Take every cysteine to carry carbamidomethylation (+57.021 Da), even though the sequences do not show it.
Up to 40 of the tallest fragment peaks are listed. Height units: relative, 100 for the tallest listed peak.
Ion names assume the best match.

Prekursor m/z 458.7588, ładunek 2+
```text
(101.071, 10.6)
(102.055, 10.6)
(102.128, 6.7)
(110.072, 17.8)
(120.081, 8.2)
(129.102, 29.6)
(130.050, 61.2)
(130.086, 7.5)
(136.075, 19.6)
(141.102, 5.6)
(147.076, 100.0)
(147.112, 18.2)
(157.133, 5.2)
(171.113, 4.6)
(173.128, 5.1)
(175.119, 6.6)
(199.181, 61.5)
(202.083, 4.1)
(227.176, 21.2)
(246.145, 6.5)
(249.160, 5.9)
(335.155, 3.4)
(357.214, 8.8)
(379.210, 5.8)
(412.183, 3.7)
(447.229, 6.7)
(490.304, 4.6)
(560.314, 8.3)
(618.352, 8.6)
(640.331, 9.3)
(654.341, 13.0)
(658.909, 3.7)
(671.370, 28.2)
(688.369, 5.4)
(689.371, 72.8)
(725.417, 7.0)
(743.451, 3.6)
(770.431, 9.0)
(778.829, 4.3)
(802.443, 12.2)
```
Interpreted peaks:
mz,ion
147.076,y1 +Q
246.145,y2 +V
447.229,y4 +SN
560.314,y5 +L
357.214,b3 +KID
671.370,b6 +LSN
770.431,b7 +V
130.050,y1-NH3
654.341,b6-NH3
101.071,imm Q
Assignment: KIDLSNVQ
ID confidence: 95%
Could also be: none close
Formula: C39H69N11O14; Monoisotopic mass: 915.5025 Da; Precursor mass error: +0.5 ppm; Share of listed intensity explained: 40%; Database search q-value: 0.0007; Precursor neutral mass: 915.503 Da; Termini: one end was not made by the enzyme

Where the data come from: The biological material was derived from Danio rerio. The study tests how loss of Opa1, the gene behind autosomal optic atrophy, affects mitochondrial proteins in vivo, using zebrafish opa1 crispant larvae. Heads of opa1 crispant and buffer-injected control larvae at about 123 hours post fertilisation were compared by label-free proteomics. Recorded for this sample: material: larval heads. Digestion was done with trypsin. Acquisition instrument: Q Exactive. Multiply charged fragments may be listed at their singly charged m/z, since the data were charge-deconvoluted.